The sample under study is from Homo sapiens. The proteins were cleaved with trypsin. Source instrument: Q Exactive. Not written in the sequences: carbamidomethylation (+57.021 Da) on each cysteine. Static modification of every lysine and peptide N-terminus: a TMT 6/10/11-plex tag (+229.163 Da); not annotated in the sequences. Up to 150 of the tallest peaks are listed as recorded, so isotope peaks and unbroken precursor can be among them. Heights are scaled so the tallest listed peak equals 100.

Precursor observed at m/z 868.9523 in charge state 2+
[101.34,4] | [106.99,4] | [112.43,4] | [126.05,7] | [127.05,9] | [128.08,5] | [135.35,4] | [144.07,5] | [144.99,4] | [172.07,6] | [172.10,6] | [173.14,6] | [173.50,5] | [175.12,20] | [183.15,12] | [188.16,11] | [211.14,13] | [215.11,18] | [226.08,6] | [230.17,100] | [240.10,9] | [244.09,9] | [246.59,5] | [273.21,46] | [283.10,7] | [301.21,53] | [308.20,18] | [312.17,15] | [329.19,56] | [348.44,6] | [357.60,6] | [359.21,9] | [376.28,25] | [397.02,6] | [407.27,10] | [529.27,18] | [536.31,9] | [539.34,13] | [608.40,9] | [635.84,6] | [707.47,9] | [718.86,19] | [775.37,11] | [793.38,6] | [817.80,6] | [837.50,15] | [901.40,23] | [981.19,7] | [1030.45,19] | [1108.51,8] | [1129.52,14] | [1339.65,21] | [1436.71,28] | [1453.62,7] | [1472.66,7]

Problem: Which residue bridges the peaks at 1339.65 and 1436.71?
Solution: The residue matching the gap of 97.06 is proline (P), residue mass 97.05.

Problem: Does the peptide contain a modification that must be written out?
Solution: No reportable modification.

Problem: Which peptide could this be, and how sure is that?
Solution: APPLVENEEAEPGR
Match probability: 0.99

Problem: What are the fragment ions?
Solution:
175.12: y1
211.14: int PL
215.11: y2-NH3
226.08: int EN-H2O
230.17: whole tag
244.09: int EN
273.21: a1
301.21: b1
308.20: int PPL
312.17: y3-NH3
329.19: y3
407.27: int PPLV
529.27: y5
536.31: int PPLVE
608.40: b4
707.47: b5
718.86: y13++
901.40: y8
1030.45: y9
1129.52: y10
1339.65: y12
1436.71: y13

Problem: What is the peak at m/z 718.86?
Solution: Identity of m/z 718.86: y13++ - the last 13 residues (PPLVENEEAEPGR), charge 2+.

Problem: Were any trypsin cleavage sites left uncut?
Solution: Zero missed sites.

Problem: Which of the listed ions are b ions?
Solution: b1, b4 and b5.

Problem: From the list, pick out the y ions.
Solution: y1, y3, y5, y8, y9, y10, y12 and y13.